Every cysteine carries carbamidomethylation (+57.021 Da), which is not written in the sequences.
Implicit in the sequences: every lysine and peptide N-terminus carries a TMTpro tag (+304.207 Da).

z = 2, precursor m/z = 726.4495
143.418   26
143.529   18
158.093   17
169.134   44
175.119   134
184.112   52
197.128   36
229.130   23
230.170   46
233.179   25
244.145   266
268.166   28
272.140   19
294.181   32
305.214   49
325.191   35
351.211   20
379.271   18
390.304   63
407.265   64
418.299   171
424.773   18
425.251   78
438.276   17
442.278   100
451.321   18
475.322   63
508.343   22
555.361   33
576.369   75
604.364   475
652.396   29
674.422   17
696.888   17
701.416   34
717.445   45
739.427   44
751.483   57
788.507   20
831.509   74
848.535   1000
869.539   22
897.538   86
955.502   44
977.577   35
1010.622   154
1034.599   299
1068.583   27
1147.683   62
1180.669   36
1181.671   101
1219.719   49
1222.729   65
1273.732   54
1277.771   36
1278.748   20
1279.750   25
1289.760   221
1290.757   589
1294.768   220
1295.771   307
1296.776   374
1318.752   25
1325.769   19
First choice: LGEPPVLPVAR
ID confidence: confident, 99%
Chemical formula: C61[13C]7H115N15[15N]2O17
Intensity explained: 53%
Bonds covered: 7 of 10
Protein: Protein phosphatase 1 regulatory subunit 29 (Elfn2, Q68FM6)
Taxon: Mus musculus
Measured neutral mass: 1450.884 Da
Peak labels: 848.535 -> y8, 604.364 -> b3, 1034.599 -> y10, 418.299 -> b1, 1010.622 -> b7, 175.119 -> y1, 442.278 -> y4, 897.538 -> b6, 425.251 -> y4-NH3, 576.369 -> a3, 831.509 -> y8-NH3, 407.265 -> internal PPVL, 475.322 -> b2, 390.304 -> a1, 751.483 -> y7, 305.214 -> cleaved tag, 717.445 -> parent-H2O²⁺, 169.134 -> internal PV-CO, 1277.771 -> b10, 197.128 -> internal PV, 977.577 -> y9, 701.416 -> b4, 555.361 -> y5, 294.181 -> internal PPV, 268.166 -> internal PVA, 229.130 -> y2-NH3, 869.539 -> a6, 424.773 -> y8²⁺, 158.093 -> y1-NH3

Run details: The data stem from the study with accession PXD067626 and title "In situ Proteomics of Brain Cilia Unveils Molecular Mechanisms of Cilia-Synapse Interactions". The sample originates from Mus musculus. Sample details: extract: streptavidin-enriched biotinylated proteins; fraction: fraction 7. enzyme=trypsin. Method used for fragmentation: HCD.